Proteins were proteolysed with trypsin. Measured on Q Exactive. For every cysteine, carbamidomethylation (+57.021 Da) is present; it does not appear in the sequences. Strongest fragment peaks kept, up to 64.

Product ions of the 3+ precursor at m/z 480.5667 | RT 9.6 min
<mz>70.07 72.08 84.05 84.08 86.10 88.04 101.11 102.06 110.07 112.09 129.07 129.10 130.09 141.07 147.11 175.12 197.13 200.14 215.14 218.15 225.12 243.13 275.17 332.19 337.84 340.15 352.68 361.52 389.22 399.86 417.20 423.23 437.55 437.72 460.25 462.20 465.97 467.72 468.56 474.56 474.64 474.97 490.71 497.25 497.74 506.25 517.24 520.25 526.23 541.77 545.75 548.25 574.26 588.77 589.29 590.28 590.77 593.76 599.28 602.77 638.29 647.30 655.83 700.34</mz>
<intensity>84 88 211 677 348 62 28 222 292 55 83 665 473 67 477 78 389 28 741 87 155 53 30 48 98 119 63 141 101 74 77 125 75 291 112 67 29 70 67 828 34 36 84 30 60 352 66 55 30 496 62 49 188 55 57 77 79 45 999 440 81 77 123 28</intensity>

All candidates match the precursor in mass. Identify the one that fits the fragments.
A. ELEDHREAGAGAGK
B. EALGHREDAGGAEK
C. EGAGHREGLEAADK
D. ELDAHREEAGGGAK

D, which is ELDAHREEAGGGAK. Matched fragment ions of the b and y series: 8 for A, 3 for B, 3 for C and 13 for D.

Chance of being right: 99%
Annotated peaks: 147.11 y1; 218.15 y2; 275.17 y3; 332.19 y4; 389.22 y5; 460.25 y6; 437.72 y9++; 506.25 y10++; 541.77 y11++; 361.52 y11+++; 599.28 y12++; 399.86 y12+++; 655.83 y13++; 437.55 y13+++; 243.13 b2; 647.30 b13++; 129.10 y1-H2O; 130.09 y1-NH3; 200.14 y2-H2O; 497.25 y10-H2O++; 497.74 y10-NH3++; 590.28 y12-H2O++; 590.77 y12-NH3++; 225.12 b2-H2O; 340.15 b3-H2O; 548.25 b5-H2O; 352.68 b6-H2O++; 417.20 b7-H2O++; 517.24 b9-H2O++; 545.75 b10-H2O++; 574.26 b11-H2O++; 602.77 b12-H2O++; 638.29 b13-H2O++; 102.06 a1; 215.14 a2; 474.56 precursor-H2O+++; 129.07 internal AG; 84.05 imm E-H2O; 84.08 imm K-NH3; 86.10 imm L/I; 88.04 imm D; 101.11 imm K; 110.07 imm H; 112.09 imm R-NH3